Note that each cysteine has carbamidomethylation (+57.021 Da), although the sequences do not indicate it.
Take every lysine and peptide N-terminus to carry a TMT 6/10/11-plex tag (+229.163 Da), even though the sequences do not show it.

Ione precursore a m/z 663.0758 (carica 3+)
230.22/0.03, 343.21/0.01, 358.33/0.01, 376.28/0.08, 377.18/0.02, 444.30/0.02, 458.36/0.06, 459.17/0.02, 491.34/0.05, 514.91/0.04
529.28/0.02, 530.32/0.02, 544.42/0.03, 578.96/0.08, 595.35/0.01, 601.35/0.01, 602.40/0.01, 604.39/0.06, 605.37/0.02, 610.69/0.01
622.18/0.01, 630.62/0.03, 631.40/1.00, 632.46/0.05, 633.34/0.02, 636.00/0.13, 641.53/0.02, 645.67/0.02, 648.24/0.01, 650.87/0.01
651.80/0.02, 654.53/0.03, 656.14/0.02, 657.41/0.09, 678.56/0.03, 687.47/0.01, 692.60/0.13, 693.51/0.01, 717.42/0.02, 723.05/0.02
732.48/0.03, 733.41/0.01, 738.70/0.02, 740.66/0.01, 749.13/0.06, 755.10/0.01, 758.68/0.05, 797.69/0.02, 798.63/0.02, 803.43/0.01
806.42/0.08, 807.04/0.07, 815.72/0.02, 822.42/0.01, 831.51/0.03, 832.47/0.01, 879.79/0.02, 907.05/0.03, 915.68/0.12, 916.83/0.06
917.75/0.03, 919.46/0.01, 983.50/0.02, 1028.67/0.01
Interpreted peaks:
  376.28 y1
  377.18 y1 iso1
  458.36 b4^2+
  491.34 y2
  514.91 b5^2+
  578.96 b6^2+
  604.39 y3
  605.37 y3 iso1
  636.00 b7^2+
  657.41 prec-H2O^3+
  692.60 b8^2+
  749.13 b9^2+
  806.42 b10^2+ or y10-H2O^2+
  815.72 y10^2+
  831.51 y5
  832.47 y5 iso1
  915.68 b4
  916.83 b4 iso1
  1028.67 b5
Possible identities:
  QKAEIQNLLDK - 0.99
Theoretical neutral mass: 1986.2082 Da; Precursor mass error: -1.3 ppm; Intensity explained: 37%; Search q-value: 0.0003; Protein match: Coiled-coil domain-containing protein 186 (CCDC186, Q7Z3E2); Protein positions: 529-539; Order not fixed by the main ion series: K2-E4

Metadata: Source organism: Homo sapiens. The proteins underwent trypsin digestion. Instrument: Orbitrap Fusion Lumos (fragmentation by CID). Fragment m/z values are accurate only to about 0.5.